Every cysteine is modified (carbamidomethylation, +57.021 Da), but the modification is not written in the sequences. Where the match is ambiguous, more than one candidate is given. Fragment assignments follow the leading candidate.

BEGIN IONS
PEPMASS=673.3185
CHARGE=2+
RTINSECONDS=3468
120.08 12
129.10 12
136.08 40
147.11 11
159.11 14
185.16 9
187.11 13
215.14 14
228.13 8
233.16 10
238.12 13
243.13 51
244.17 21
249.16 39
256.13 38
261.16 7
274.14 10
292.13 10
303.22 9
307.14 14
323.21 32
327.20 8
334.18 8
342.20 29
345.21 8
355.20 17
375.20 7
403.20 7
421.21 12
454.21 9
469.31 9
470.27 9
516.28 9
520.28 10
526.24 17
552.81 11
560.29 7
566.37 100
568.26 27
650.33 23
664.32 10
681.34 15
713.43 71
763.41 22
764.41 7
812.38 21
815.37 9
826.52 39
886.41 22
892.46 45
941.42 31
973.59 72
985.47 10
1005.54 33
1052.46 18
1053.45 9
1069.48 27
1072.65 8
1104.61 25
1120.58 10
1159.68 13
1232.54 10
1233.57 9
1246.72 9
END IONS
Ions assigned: y1 +K at 147.11, y2 +C at 307.14, y3 +F at 454.21, y4 +N at 568.26, y5 +I at 681.34, y6 +M at 812.38, y7 +E at 941.42, y8 +Q at 1069.48, y9 +Y at 1232.54, y1-H2O at 129.10, y8-NH3 at 1052.46, y8-H2O^2 at 526.24, a2 at 249.16, internal-INF at 375.20, immonium F at 120.08, immonium Y at 136.08
Candidate: IYQEMINFCK
Match confidence: 99%
Monoisotopic mass: 1344.6206 Da; Precursor error: +1.3 ppm; Order taken from the database: none

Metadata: Proteolysis: trypsin. The instrument was LTQ Orbitrap, and the fragmentation method was HCD.